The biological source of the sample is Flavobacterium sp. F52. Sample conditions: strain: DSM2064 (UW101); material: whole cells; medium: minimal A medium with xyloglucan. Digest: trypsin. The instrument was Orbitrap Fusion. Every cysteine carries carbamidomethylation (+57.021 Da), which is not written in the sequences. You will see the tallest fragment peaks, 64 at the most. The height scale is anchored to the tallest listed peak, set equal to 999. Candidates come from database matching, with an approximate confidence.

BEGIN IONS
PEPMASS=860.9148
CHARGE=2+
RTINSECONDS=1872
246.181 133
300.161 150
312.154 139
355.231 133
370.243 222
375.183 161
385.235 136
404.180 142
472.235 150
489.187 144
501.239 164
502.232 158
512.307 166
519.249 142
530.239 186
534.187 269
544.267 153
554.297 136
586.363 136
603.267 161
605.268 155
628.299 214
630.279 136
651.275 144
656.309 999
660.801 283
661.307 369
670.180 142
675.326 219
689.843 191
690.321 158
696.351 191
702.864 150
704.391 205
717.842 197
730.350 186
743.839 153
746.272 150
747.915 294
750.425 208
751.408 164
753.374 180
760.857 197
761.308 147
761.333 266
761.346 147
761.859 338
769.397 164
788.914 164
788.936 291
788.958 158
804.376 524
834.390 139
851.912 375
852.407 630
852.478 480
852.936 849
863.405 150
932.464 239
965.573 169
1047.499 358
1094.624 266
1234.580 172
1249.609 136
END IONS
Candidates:
- ISSLSWDYIHTQDR, probability 0.99
Modified residues: none
Elemental formula: C76H113N21O25
Explained intensity: 31%
Bond coverage: 8 of 13
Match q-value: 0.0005
Observed mass: 1719.815 Da
Assignments:
mz,ion
656.31,y5
852.41,p-NH3^2
804.38,y13^2
851.91,p-H2O^2
661.31,y10^2+i
1047.50,y8
660.80,y10^2
932.46,y7
760.86,y12^2
501.24,y4-H2O
769.40,y6
502.23,y4-NH3
519.25,y4